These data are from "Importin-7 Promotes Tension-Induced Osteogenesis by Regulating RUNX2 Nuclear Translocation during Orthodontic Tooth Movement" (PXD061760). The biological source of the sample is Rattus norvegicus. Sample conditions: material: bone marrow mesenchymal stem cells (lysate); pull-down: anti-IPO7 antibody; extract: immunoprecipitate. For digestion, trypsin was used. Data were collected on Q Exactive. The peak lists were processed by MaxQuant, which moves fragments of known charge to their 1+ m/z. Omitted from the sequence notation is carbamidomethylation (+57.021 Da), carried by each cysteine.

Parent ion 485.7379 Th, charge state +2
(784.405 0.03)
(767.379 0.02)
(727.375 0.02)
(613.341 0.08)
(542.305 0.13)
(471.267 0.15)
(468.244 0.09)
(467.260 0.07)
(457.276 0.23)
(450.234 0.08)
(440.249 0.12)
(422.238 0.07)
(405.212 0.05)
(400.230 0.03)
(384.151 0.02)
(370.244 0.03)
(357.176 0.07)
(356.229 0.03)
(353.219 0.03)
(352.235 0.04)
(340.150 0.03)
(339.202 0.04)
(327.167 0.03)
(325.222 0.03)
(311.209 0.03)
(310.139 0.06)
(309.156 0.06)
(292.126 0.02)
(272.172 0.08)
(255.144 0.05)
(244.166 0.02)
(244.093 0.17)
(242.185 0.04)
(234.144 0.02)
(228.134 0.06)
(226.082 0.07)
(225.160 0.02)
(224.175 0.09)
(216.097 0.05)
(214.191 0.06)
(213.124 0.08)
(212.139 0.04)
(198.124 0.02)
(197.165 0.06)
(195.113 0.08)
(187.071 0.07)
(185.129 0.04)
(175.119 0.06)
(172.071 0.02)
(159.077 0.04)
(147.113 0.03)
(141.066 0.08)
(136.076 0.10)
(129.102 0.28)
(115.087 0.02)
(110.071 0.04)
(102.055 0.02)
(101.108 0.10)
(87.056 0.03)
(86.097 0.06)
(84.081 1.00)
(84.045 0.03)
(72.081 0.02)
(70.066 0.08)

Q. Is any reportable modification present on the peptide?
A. No reportable modification.

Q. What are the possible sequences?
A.
1) ADGNAAAQPR	0.99

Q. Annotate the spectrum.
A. 70.066 (Imm-P), 84.045 (Imm-Q-17), 87.056 (Imm-N), 159.077 (a2), 175.119 (y1), 187.071 (b2), 216.097 (a3), 226.082 (b3-18), 244.093 (b3), 255.144 (y2-17), 272.172 (y2), 400.230 (y3), 471.267 (y4), 542.305 (y5), 613.341 (y6), 767.379 (y8-17), 784.405 (y8)

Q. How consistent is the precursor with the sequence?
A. Against the calculated m/z of 485.7387, the error is -1.6 ppm.